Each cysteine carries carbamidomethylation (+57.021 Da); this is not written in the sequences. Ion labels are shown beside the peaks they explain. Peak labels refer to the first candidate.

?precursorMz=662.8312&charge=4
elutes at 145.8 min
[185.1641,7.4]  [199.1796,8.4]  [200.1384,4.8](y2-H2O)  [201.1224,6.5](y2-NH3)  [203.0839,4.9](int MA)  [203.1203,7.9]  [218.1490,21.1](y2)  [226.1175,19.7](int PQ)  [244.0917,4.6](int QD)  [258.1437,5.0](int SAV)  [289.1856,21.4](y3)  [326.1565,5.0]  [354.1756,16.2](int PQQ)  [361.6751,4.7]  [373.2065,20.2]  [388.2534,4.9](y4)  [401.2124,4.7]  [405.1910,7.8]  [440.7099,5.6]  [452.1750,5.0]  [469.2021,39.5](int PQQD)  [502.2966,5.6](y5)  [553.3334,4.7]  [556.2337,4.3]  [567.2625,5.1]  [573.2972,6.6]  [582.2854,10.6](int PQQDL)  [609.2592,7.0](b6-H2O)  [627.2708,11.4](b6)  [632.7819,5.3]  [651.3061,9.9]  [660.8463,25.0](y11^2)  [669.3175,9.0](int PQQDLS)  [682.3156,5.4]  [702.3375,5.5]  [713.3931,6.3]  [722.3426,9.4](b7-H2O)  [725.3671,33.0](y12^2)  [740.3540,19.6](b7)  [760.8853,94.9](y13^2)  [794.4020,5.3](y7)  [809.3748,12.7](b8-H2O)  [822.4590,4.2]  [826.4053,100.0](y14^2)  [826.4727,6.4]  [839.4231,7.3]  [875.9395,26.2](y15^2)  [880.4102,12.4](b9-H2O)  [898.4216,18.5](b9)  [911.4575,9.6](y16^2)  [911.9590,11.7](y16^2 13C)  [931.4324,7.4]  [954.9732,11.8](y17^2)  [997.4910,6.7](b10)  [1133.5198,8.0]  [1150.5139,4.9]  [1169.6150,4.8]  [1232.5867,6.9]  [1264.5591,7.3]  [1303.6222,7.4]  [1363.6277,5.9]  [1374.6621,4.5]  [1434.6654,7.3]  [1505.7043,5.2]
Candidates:
#1 ASPQQDLSAVMAEIREQYENVAAK (firm)
Precursor mass error: +1.7 ppm
Bonds covered: 13 of 23
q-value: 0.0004
Protein match: Keratin 15 (krt94, A0A671TYG0)
Cleavage: one end was not made by the enzyme
Residues the ladder does not order: A1-D6, I14-Q17, Y18-E19, A23-K24

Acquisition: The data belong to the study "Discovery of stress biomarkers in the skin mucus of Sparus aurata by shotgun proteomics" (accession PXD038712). The sample derives from Sparus aurata. Experimental condition: material: skin mucus; treatment: hypoxia. Digestion enzyme: trypsin. What were the spectra measured on? Q Exactive.